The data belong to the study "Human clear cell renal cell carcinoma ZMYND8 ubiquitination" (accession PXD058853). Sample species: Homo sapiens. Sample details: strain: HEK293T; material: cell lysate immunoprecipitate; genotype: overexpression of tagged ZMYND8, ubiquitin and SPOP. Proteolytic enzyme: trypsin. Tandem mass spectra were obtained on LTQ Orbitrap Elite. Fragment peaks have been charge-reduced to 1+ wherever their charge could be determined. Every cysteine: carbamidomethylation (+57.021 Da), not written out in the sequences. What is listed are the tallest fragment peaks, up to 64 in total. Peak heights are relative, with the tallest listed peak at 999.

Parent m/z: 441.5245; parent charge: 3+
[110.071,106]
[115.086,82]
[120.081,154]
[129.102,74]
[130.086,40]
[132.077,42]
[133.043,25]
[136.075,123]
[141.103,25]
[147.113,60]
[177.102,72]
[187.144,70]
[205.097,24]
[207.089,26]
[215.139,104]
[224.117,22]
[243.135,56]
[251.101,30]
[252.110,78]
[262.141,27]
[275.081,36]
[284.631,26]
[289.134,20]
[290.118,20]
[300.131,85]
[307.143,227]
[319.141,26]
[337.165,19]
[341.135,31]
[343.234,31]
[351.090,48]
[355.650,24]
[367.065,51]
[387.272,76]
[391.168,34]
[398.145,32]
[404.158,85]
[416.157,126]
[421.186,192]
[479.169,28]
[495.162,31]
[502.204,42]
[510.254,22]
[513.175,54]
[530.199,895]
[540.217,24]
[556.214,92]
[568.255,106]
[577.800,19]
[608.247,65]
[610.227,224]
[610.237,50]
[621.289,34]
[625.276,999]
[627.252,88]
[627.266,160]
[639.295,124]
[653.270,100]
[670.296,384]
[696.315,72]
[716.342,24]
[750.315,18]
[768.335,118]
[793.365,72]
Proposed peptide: DYHNPAGFNCK
Probability correct: 0.99
Mods: only the fixed ones | Elemental formula: C57H79N17O18S | Calculated monoisotopic mass: 1321.5510 Da | Share of listed intensity explained: 68% | From protein: RNA transcription, translation and transport factor protein (RTRAF, Q9Y224) | Protein positions: 10-20 | Species: Homo sapiens | Peptide ends: one end was not made by the enzyme | Residues the ladder does not order: D1-H3
What each peak is:
Imm-H: 110.07
Imm-F: 120.08
y1-H2O: 129.10
y1-NH3: 130.09
Imm-C(cam): 133.04
Imm-Y: 136.08
y1: 147.11
int(GF-CO): 177.10
int(GF): 205.10
a2: 251.10
int(HN): 252.11
int(NC): 275.08
y4^2+: 284.63
y2-H2O: 289.13
y2-NH3: 290.12
y2: 307.14
int(GFN): 319.14
b6-NH3^2+: 341.14
b3-H2O: 398.15
y3-NH3: 404.16
b3: 416.16
y3: 421.19
int(GFNC): 479.17
a4: 502.20
b4-NH3: 513.18
b4: 530.20
y4: 568.26
y5-NH3: 608.25
b5-NH3: 610.23
y5: 625.28
b5: 627.25
y6: 696.32
y7: 793.37